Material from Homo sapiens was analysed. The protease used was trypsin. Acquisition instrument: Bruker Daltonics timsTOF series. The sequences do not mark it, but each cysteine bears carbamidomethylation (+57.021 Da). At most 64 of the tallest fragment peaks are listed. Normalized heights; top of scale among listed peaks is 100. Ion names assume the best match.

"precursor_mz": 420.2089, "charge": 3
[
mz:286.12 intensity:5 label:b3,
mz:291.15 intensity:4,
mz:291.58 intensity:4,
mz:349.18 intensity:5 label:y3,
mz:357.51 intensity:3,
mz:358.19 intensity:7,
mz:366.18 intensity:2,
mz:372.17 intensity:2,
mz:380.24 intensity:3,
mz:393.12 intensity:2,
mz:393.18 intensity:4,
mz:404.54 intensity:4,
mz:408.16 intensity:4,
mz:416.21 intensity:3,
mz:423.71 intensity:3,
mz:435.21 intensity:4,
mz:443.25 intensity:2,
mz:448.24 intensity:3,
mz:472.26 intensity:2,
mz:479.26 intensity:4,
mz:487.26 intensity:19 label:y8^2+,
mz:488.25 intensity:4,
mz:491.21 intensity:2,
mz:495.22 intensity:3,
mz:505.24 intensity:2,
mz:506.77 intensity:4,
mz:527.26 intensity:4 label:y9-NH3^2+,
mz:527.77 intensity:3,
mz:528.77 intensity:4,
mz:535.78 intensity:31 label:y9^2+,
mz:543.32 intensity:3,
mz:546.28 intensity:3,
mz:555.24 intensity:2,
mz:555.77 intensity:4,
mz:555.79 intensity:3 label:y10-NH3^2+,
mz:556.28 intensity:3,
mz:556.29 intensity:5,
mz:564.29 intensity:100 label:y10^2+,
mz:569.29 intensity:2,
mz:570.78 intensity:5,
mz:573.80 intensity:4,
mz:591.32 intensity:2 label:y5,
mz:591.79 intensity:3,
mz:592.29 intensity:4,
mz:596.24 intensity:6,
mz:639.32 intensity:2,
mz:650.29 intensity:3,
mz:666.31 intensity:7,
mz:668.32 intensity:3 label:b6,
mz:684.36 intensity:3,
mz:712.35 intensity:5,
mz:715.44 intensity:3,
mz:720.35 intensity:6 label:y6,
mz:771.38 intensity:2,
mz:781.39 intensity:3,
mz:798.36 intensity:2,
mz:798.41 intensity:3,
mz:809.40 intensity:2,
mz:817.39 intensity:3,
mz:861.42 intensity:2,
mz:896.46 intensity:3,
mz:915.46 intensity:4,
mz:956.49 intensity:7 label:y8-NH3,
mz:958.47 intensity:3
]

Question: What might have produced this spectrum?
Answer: MGPPREELSSR
Posterior probability: 0.99

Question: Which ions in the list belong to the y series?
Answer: y3, y5, y6, y8, y9 and y10.

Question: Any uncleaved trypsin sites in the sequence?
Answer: 1, on the C-terminal side of R5.

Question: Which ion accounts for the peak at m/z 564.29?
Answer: m/z 564.29 = y10^2+; the last 10 residues (GPPREELSSR), charge 2+.